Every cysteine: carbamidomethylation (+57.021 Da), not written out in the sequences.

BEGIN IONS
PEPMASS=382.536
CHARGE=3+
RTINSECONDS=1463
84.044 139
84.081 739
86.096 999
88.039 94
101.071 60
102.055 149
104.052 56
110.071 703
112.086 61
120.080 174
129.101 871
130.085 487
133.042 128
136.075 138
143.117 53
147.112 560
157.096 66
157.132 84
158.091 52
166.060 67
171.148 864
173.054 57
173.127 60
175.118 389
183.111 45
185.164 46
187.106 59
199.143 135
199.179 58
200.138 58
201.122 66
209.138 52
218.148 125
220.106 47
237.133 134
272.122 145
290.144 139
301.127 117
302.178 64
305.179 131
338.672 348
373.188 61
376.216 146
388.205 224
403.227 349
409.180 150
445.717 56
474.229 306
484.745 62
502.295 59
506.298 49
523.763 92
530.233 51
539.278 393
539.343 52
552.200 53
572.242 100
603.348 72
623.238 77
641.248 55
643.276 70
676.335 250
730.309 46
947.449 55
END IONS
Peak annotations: 147.112 (y1), 218.148 (y2), 305.179 (y3), 376.216 (y4), 539.278 (y5), 676.335 (y6), 338.672 (y6^2), 388.205 (y7^2), 445.717 (y8^2), 947.449 (y9), 474.229 (y9^2), 523.763 (y10^2), 199.143 (b2), 129.101 (y1-H2O), 130.085 (y1-NH3), 200.138 (y2-H2O), 201.122 (y2-NH3), 171.148 (a2), 157.096 (int(VG)), 173.054 (int(GD)), 209.138 (int(VH-CO)), 237.133 (int(VH)), 272.122 (int(VGD)), 301.127 (int(HY)), 409.180 (int(GDVH)), 84.081 (imm K-NH3), 88.039 (imm D), 110.071 (imm H), 136.075 (imm Y)
Possible identities: {"VVGDVHYASAK": 0.99}
Modifications: none
Chemical formula: C51H80N14O16
Backbone bonds with an ion: 10 of 10
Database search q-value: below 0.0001
From protein: C-1-tetrahydrofolate synthase, cytoplasmic (MTHFD1, A0A671XDP8)
Residues: 251-261
Taxon: Sparus aurata
Precursor neutral mass: 1144.586 Da
Residues the ladder does not order: none

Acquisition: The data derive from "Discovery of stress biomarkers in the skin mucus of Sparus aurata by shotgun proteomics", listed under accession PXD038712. The sample was prepared from Sparus aurata. The peptides come from proteins digested with trypsin. Instrument: Q Exactive.